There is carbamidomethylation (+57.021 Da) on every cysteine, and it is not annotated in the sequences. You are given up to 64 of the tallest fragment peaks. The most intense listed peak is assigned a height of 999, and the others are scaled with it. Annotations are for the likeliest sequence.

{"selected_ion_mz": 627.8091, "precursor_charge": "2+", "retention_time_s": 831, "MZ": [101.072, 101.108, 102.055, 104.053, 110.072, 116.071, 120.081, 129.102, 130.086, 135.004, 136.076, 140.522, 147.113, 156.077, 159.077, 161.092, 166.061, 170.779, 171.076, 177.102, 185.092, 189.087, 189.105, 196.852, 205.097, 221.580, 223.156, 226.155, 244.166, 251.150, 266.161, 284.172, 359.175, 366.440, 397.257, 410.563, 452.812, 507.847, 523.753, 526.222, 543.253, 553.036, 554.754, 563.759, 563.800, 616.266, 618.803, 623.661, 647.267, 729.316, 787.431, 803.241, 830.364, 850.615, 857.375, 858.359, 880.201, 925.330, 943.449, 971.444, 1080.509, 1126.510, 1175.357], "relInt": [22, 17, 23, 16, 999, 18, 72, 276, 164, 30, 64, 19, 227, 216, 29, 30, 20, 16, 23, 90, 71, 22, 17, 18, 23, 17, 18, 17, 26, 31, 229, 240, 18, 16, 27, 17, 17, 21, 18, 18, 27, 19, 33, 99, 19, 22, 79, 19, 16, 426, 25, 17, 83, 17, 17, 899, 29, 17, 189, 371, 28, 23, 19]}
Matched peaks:
101.11,imm(K)
102.06,imm(E)
110.07,imm(H)
129.10,y1-H2O+
130.09,y1-NH3+
147.11,y1+
159.08,AS internal
185.09,b2+
223.16,IH-CO internal
251.15,IH internal
266.16,y2-H2O+
284.17,y2+
397.26,y3+
526.22,b5-NH3+
543.25,b5+
554.75,b10++
618.80,precursor-H2O++
729.32,b7+
830.36,a8+
858.36,b8+
943.45,a9+
971.44,b9+
Sequence: (ac)-AASRDADEIHK, 99%
Modifications: acetylation on the N-terminus
Intensity explained: 78%
Backbone bonds with an ion: 6 of 10
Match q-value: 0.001
Protein: Arsenite methyltransferase (As3mt, Q91WU5)
Taxon: Mus musculus
Stretches of unproven order: A1-A2, S3-D5, A6-D7

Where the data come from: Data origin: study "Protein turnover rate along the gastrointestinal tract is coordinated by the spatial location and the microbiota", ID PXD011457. The material is from Mus musculus. Recorded for this sample: treatment: germ-free. The protein sample was treated with trypsin for digestion. For these spectra the fragmentation method was HCD.